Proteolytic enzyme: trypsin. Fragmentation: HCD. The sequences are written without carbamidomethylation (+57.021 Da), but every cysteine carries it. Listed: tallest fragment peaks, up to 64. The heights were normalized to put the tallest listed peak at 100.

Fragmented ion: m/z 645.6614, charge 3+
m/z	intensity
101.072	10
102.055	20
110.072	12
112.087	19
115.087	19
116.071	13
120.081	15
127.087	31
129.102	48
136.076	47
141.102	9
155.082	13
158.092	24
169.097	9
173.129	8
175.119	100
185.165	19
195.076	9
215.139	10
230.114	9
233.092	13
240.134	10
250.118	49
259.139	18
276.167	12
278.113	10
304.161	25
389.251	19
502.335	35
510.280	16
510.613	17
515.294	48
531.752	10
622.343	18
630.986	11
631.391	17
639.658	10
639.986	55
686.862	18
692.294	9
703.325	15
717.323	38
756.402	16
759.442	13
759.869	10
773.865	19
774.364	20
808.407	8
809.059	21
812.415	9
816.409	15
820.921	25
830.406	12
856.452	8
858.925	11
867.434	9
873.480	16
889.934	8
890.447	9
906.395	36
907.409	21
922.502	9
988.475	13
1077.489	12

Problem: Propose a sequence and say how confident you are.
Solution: NYEREVDRNQELLTR [0.99]

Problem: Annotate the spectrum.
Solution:
  101.072 imm. Q
  102.055 imm. E
  112.087 imm. R-NH3
  136.076 imm. Y
  158.092 y1-NH3
  175.119 y1
  215.139 int(LT)
  250.118 a2
  259.139 y2-NH3
  276.167 y2
  278.113 b2
  389.251 y3
  502.335 y4
  510.280 y12+++
  510.613 y12+++ 13C
  515.294 y8++
  531.752 b8++
  622.343 y10++
  639.658 parent-H2O+++
  639.986 parent-NH3+++
  686.862 y11++
  692.294 b5
  717.323 b11++
  756.402 y12-NH3++
  759.442 y6
  773.865 b12++
  774.364 b12++ 13C
  820.921 y13-NH3++
  830.406 b13++
  856.452 y7-NH3
  873.480 y7
  906.395 b7